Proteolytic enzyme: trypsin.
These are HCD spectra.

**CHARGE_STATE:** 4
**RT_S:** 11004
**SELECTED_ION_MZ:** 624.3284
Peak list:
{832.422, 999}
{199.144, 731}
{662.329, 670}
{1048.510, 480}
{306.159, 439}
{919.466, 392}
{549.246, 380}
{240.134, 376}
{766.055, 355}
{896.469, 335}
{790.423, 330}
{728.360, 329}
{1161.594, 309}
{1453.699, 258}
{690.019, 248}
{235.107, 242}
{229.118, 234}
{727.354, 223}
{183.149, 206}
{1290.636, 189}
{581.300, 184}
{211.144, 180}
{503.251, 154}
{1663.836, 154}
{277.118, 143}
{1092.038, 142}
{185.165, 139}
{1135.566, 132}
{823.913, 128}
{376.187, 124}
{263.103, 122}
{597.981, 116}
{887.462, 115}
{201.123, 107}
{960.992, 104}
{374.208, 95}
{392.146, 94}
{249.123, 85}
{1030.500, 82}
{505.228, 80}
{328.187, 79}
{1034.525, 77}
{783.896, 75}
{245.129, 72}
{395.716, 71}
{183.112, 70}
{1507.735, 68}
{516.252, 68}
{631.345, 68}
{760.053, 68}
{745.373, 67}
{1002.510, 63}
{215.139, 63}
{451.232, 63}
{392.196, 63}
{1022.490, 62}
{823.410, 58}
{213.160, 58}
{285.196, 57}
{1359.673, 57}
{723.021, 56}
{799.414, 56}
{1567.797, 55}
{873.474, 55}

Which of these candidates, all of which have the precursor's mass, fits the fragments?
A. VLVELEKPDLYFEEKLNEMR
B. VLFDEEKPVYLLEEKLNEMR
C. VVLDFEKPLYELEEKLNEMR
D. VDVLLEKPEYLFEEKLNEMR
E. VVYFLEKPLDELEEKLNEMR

Answer: C (VVLDFEKPLYELEEKLNEMR). For the b and y ions, the match counts are 10 for A, 10 for B, 24 for C, 9 for D and 12 for E.

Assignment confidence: confident, 99%
Fragment matches: 183.149 internal PL-28 | 185.165 internal VL-28 | 199.144 b2 | 201.123 internal LD-28 | 211.144 internal PL | 213.160 internal VL | 229.118 internal LD | 235.107 internal DF-28 | 249.123 internal FE-28 | 263.103 internal DF | 277.118 internal FE | 306.159 y2 | 328.187 internal VLD | 374.208 internal PLY | 376.187 internal LDF | 392.146 internal DFE | 395.716 y6(2+) | 451.232 y7-18(2+) | 503.251 internal PLYE | 505.228 internal LDFE | 549.246 y4 | 581.300 y9(2+) | 597.981 y14(3+) | 662.329 y5 | 690.019 y16(3+) | 727.354 y11(2+) | 728.360 y17(3+) | 745.373 internal PLYELE | 766.055 y18(3+) | 783.896 y12(2+) | 790.423 y6 | 823.410 y13-18(2+) | 823.913 y13-17(2+) | 832.422 y13(2+) | 887.462 y14-18(2+) | 896.469 y14(2+) | 919.466 y7 | 960.992 y15(2+) | 1030.500 y8-18 | 1034.525 y16(2+) | 1048.510 y8 | 1092.038 y17(2+) | 1161.594 y9 | 1290.636 y10 | 1453.699 y11 | 1663.836 y13